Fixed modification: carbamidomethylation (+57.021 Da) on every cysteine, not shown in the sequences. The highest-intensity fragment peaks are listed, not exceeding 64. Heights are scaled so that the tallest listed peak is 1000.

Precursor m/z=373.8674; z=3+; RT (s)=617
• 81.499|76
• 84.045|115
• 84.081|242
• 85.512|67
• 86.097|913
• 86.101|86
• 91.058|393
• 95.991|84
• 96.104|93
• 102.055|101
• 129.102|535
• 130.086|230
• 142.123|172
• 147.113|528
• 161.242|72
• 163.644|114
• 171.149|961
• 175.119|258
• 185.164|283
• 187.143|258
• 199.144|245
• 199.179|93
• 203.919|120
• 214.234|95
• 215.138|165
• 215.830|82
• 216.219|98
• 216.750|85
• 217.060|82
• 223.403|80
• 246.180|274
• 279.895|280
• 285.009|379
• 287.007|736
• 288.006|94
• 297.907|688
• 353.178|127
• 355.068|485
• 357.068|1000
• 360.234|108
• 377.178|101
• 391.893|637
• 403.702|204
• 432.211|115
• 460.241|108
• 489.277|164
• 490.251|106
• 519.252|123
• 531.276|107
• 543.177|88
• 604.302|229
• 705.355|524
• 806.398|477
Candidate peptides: {"TSKDVVEDVK": 0.90}
Chemical formula: C47H82N12O19
Share of listed intensity explained: 17%
Bond coverage: 5 of 9
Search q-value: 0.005
Source protein: alcohol dehydrogenase (ASPBRDRAFT_58052, A0A1L9UAX2)
Taxon: Aspergillus brasiliensis
Observed mass: 1118.580 Da
Stretches of unproven order: T1-D4, E7-D8
Annotated peaks:
84.045: imm E-H2O
84.081: imm K-NH3
102.055: imm E
129.102: y1-H2O
130.086: y1-NH3
147.113: y1
246.180: y2
432.211: b4
490.251: y4
531.276: b5
Likely co-fragmented peptide: VVITTDEGKR, 3+, precursor 373.21. Ions: y1 175.119, b2 199.144, y3 360.234, y4 489.277, y5 604.302, y6 705.355, y7 806.398

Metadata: The sample is from Aspergillus brasiliensis CBS 101740. The sample: strain: CBS 101740; material: conidia; treatment: pulsed light; dose: 1.24 J/cm2. Proteolytic enzyme: trypsin. The instrument was Q Exactive HF.